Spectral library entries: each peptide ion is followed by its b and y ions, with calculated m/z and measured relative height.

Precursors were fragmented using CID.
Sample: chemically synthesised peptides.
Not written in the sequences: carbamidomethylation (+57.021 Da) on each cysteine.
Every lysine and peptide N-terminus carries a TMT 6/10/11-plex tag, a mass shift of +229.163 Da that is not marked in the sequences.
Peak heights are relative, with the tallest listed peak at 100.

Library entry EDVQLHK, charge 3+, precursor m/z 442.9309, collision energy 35
{257.171, 56} <y2²⁺> / {313.713, 20} <y3²⁺> / {359.213, 5} <b1> / {376.276, 75} <y1> / {377.742, 15} <y4²⁺> / {427.276, 100} <y5²⁺> / {474.240, 72} <b2> / {476.258, 20} <b6²⁺>
{484.790, 13} <y6²⁺> / {513.335, 85} <y2> / {573.308, 26} <b3> / {626.419, 19} <y3> / {701.367, 46} <b4> / {814.451, 35} <b5>

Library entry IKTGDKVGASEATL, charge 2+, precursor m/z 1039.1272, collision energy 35
{343.254, 1} <b1> / {520.261, 1} <y5> / {610.340, 2} <y10²⁺> / {638.851, 1} <y11²⁺> / {648.320, 1} <y7> / {689.375, 2} <y12²⁺> / {700.512, 7} <b2> / {715.471, 16} <b7²⁺>
{743.982, 14} <b8²⁺> / {747.388, 2} <y8> / {779.500, 18} <b9²⁺> / {801.560, 7} <b3> / {823.016, 13} <b10²⁺> / {858.581, 9} <b4> / {868.004, 2} <y13²⁺> / {887.538, 61} <b11²⁺>
{923.056, 28} <b12²⁺> / {973.608, 100} <b5> / {1104.646, 45} <y9> / {1219.673, 2} <y10> / {1276.695, 5} <y11> / {1330.866, 4} <b6> / {1377.742, 5} <y12> / {1429.935, 3} <b7>
{1486.956, 1} <b8> / {1735.000, 3} <y13>

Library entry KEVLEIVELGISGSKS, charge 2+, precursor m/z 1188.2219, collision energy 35
{463.308, 7} <y2> / {550.340, 6} <y3> / {553.816, 1} <y9²⁺> / {587.428, 24} <b1> / {603.351, 1} <y10²⁺> / {607.361, 15} <y4> / {659.893, 1} <y11²⁺> / {694.393, 37} <y5>
{699.934, 9} <b8²⁺> / {716.471, 33} <b2> / {724.414, 1} <y12²⁺> / {756.476, 5} <b9²⁺> / {780.956, 2} <y13²⁺> / {784.987, 9} <b10²⁺> / {807.477, 13} <y6> / {815.539, 29} <b3>
{830.490, 2} <y14²⁺> / {841.529, 3} <b11²⁺> / {864.499, 59} <y7> / {885.045, 3} <b12²⁺> / {895.011, 2} <y15²⁺> / {913.556, 4} <b13²⁺> / {928.623, 29} <b4> / {957.072, 4} <b14²⁺>
{977.583, 50} <y8> / {1057.666, 85} <b5> / {1106.625, 49} <y9> / {1135.701, 100} <b15²⁺> / {1170.750, 42} <b6> / {1205.694, 30} <y10> / {1269.818, 46} <b7> / {1318.778, 31} <y11>
{1398.861, 67} <b8> / {1447.821, 19} <y12> / {1511.945, 41} <b9> / {1560.905, 20} <y13> / {1568.966, 22} <b10> / {1659.973, 14} <y14> / {1682.050, 18} <b11> / {1769.083, 7} <b12>
{1789.016, 11} <y15> / {1826.104, 2} <b13> / {1913.136, 3} <b14>

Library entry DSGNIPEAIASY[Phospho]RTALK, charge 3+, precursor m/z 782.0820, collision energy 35
{331.226, 3} <y4²⁺> / {345.197, 21} <b1> / {376.276, 46} <y1> / {409.276, 3} <y5²⁺> / {432.229, 7} <b2> / {489.360, 27} <y2> / {530.791, 7} <y6²⁺> / {560.397, 22} <y3>
{574.307, 11} <y7²⁺> / {603.294, 51} <b4> / {609.826, 22} <y8²⁺> / {661.445, 33} <y4> / {666.368, 10} <y9²⁺> / {701.886, 44} <y10²⁺> / {716.378, 100} <b5> / {766.408, 24} <y11²⁺>
{813.430, 5} <b6> / {814.934, 100} <y12²⁺> / {817.546, 4} <y5> / {842.401, 17} <b13²⁺> / {871.476, 20} <y13²⁺> / {892.924, 5} <b14²⁺> / {928.443, 24} <b15²⁺> / {942.473, 37} <b7>
{957.008, 10} <y15²⁺> / {984.985, 54} <b16²⁺> / {1000.524, 50} <y16²⁺> / {1013.510, 23} <b8> / {1060.575, 7} <y6> / {1126.594, 18} <b9> / {1147.607, 9} <y7> / {1197.631, 9} <b10>
{1218.645, 10} <y8> / {1284.663, 2} <b11> / {1331.729, 2} <y9> / {1402.766, 2} <y10> / {1531.808, 2} <y11> / {1628.861, 4} <y12>

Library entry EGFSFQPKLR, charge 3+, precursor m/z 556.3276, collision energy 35
{175.119, 12} <y1> / {288.203, 2} <y2> / {359.213, 18} <b1> / {371.760, 27} <y4²⁺> / {416.234, 10} <b2> / {435.790, 5} <y5²⁺> / {509.324, 12} <y6²⁺> / {563.303, 18} <b3>
{626.374, 8} <y8²⁺> / {645.461, 2} <y3> / {650.335, 60} <b4> / {654.885, 92} <y9²⁺> / {690.390, 77} <b8²⁺> / {742.514, 45} <y4> / {746.932, 100} <b9²⁺> / {797.403, 32} <b5>
{870.572, 5} <y5> / {925.462, 22} <b6> / {1017.641, 2} <y6> / {1104.673, 5} <y7>

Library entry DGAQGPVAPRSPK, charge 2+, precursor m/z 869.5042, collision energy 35
{345.197, 6} <b1> / {376.276, 2} <y1> / {402.219, 2} <b2> / {473.328, 9} <y2> / {540.840, 2} <y8²⁺> / {560.361, 3} <y3> / {569.351, 1} <y9²⁺> / {589.828, 2} <b10²⁺>
{601.314, 9} <b4> / {633.344, 3} <b11²⁺> / {658.336, 7} <b5> / {668.899, 1} <y11²⁺> / {697.409, 100} <y12²⁺> / {755.389, 2} <b6> / {813.514, 16} <y5> / {854.457, 11} <b7>
{884.552, 6} <y6> / {925.494, 12} <b8> / {1080.673, 6} <y8> / {1137.694, 12} <y9> / {1178.648, 3} <b10> / {1265.753, 5} <y10> / {1362.733, 1} <b12> / {1393.811, 9} <y12>

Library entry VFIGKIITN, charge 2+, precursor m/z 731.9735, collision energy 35
{329.239, 26} <b1> / {347.193, 1} <y3> / {476.307, 19} <b2> / {502.339, 21} <b5²⁺> / {558.881, 29} <b6²⁺> / {589.391, 17} <b3> / {615.423, 2} <b7²⁺> / {646.413, 3} <b4>
{665.947, 100} <b8²⁺> / {817.534, 3} <y5> / {874.556, 26} <y6> / {987.640, 16} <y7> / {1003.670, 4} <b5> / {1116.755, 2} <b6> / {1134.708, 32} <y8>

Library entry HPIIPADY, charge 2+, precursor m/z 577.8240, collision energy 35
{297.108, 3} <y2> / {345.729, 3} <b4²⁺> / {367.229, 9} <b1> / {368.145, 3} <y3> / {429.774, 7} <b6²⁺> / {464.282, 4} <b2> / {465.198, 83} <y4> / {487.287, 21} <b7²⁺>
{690.450, 100} <b4> / {691.366, 42} <y6> / {788.419, 5} <y7> / {858.540, 1} <b6>

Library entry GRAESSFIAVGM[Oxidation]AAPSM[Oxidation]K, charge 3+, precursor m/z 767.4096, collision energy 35
{322.190, 3} <b4²⁺> / {354.202, 12} <y4²⁺> / {376.276, 3} <y1> / {389.720, 4} <y5²⁺> / {482.756, 3} <b7²⁺> / {523.311, 1} <y2> / {539.298, 6} <b8²⁺> / {574.817, 22} <b9²⁺>
{576.801, 1} <y9²⁺> / {610.343, 6} <y3> / {624.351, 33} <b10²⁺> / {643.372, 36} <b4> / {652.862, 22} <b11²⁺> / {707.396, 70} <y4> / {726.379, 48} <b12²⁺> / {730.405, 22} <b5>
{778.433, 10} <y5> / {785.912, 4} <y13²⁺> / {797.416, 100} <b14²⁺> / {849.470, 9} <y6> / {962.977, 3} <b17²⁺> / {964.505, 3} <b7> / {996.506, 3} <y7> / {1053.527, 9} <y8>
{1077.589, 6} <b8> / {1148.626, 7} <b9> / {1247.695, 6} <b10> / {1304.716, 3} <b11> / {1593.826, 3} <b14>

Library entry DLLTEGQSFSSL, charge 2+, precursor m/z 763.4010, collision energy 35
{306.166, 17} <y3> / {345.197, 8} <b1> / {453.234, 8} <y4> / {458.281, 8} <b2> / {540.266, 35} <y5> / {571.365, 58} <b3> / {668.325, 5} <y6> / {672.413, 35} <b4>
{725.346, 43} <y7> / {801.456, 54} <b5> / {854.389, 29} <y8> / {858.477, 8} <b6> / {955.437, 43} <y9> / {986.536, 100} <b7> / {1068.521, 8} <y10> / {1073.568, 31} <b8>
{1181.605, 3} <y11> / {1220.636, 58} <b9> / {1307.668, 12} <b10>